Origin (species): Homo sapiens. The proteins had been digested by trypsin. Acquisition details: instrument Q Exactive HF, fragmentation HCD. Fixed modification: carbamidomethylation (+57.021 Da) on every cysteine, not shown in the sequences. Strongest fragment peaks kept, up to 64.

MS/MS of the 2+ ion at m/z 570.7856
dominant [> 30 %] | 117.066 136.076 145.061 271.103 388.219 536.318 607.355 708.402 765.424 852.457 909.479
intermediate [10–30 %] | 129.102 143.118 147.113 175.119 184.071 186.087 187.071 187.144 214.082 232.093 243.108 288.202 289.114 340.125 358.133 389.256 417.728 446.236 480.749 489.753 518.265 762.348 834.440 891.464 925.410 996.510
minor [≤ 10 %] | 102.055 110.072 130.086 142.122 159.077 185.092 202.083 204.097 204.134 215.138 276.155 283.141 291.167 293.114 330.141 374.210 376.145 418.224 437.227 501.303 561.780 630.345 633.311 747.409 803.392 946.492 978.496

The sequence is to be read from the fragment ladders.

Precursor neutral mass is 1139.557 Da (m/z 570.7856, charge state 2+).

y series read C-terminus first; origin at water plus a proton (19.018):
y1 175.119: +156.101 = R
y2 288.202: +113.083 = L/I
y4 536.318: +248.116 = a mass that would fit F + T
y5 607.355: +71.037 = A
y6 708.402: +101.047 = T
y7 765.424: +57.022 = G
y8 852.457: +87.033 = S
y9 909.479: +57.022 = G
y10 996.510: +87.031 = S
From: last y ion; to: whole peptide (MH+); difference: 144.05 = a mass that would fit G + S

b ions read from the N-terminal end; the starting point is a proton (1.007):
b2 145.061: +144.054 = a mass that would fit G + S
b3 232.093: +87.032 = S
b4 289.114: +57.021 = G
b5 376.145: +87.031 = S

Together the steps give [144.054]SGSGTA[248.116]LR, with each open stretch written as its mass. I and L are not distinguished.

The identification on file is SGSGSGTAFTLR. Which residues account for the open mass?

Gap 144.054 -> SG (144.053)
Gap 248.116 -> FT (248.116)
Whole peptide: calculated 1139.557 Da, measured 1139.557.

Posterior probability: 99%
Peak identities: 175.119: y1, 288.202: y2, 536.318: y4, 607.355: y5, 708.402: y6, 765.424: y7, 852.457: y8, 909.479: y9, 996.510: y10, 145.061: b2, 232.093: b3, 289.114: b4, 376.145: b5, 747.409: y7-18, 374.210: y7-18^2, 834.440: y8-18, 417.728: y8-18^2, 891.464: y9-18, 446.236: y9-18^2, 978.496: y10-18, 489.753: y10-18^2, 518.265: y11-18^2, 214.082: b3-18, 271.103: b4-18, 358.133: b5-18, 117.066: a2, 204.097: a3, 561.780: precursor-18^2, 159.077: internal GT, 184.071: internal GSG-18, 187.144: internal TL-28, 202.083: internal GSG, 215.138: internal TL